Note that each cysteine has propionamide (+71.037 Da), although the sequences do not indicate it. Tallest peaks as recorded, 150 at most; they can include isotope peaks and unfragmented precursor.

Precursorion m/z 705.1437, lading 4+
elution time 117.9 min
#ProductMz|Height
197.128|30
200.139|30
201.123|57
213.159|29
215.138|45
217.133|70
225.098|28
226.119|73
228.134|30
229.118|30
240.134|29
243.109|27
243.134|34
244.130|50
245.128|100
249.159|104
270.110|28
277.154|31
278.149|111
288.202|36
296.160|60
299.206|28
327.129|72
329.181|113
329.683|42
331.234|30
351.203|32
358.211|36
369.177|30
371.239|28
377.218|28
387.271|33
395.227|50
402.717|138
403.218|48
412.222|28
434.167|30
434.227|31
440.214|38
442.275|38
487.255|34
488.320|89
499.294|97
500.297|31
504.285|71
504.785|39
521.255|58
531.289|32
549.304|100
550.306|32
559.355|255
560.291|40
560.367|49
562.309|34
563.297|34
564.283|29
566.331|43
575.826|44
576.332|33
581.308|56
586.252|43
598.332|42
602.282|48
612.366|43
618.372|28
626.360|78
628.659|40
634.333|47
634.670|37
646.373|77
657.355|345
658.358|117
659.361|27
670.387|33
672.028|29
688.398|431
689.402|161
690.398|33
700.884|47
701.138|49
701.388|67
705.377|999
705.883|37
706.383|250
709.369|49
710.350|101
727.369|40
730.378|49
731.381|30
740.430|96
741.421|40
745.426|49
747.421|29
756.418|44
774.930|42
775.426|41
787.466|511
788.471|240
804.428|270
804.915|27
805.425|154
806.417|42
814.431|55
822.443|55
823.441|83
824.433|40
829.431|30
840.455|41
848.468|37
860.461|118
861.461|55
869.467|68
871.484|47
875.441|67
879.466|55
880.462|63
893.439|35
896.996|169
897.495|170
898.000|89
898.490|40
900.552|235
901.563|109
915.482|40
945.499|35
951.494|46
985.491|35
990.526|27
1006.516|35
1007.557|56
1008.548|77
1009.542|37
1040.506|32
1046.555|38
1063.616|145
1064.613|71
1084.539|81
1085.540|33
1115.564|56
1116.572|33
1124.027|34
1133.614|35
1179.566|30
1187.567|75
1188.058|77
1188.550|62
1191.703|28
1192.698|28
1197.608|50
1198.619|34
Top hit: QNNKLELGKPFLEDKYIVEATVLR [high]
Modified residues: none; Molecular formula: C128H209N33O38; Calculated monoisotopic mass: 2816.5436 Da; Share of listed intensity explained: 43%; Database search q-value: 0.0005
Fragment matches: internal TV 201.12, internal IV 213.16, internal LE-CO 215.14, internal PF-CO 217.13, b(2)-H2O 225.10, internal VE 229.12, b(2) 243.11, internal LE 243.13, internal DK 244.13, internal PF 245.13, internal YI-CO 249.16, internal YI 277.15, y(2) 288.20, internal LGK 299.21, internal PFL 358.21, y(3) 387.27, b(7)-NH3^2 412.22, internal PFLE 487.26, y(4) 488.32, b(9)-H2O^2 504.29, b(9)-H2O^2 iso1 504.79, y(5) 559.36, b(5)-NH3 581.31, b(5) 598.33, internal PFLED 602.28, y(6)-H2O 670.39, y(6) 688.40, y(6) iso1 689.40, parent-NH3^4 700.88, parent-NH3^4 iso1 701.14, parent-NH3^4 iso2 701.39, b(6)-H2O 709.37, b(6)-NH3 710.35, b(6) 727.37, internal PFLEDK 730.38, internal PFLEDK iso1 731.38, b(13)^2 756.42, y(13)^2 774.93, y(13)^2 iso1 775.43, y(7) 787.47, y(7) iso1 788.47, b(14)-H2O^2 804.92, b(7)-H2O 822.44, b(7) 840.46, y(14)^2 848.47, b(15)-NH3^2 869.47, b(8)-H2O 879.47, y(15)^2 897.00, y(15)^2 iso1 897.50, y(15)^2 iso2 898.00, y(8) 900.55, b(9)-H2O 1007.56, b(9)-NH3 1008.55, b(9)-NH3 iso1 1009.54, y(9) 1063.62, y(9) iso1 1064.61, y(10) 1191.70, y(10) iso1 1192.70

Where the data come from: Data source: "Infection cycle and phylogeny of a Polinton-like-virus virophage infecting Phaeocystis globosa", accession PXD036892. Viral lysates: SDS lysis, SDS-PAGE and in-gel trypsin digestion, 60 min gradient. Cells: SDS lysis, bead beating and sonication, S-Trap in-solution trypsin digestion, 120 min gradient. Nano-LC-MS/MS on Q Exactive Plus or HF, positive mode, data-dependent HCD. Conditions of this sample: method: Q Exactive HF. Digested with trypsin. Fragmentation | HCD.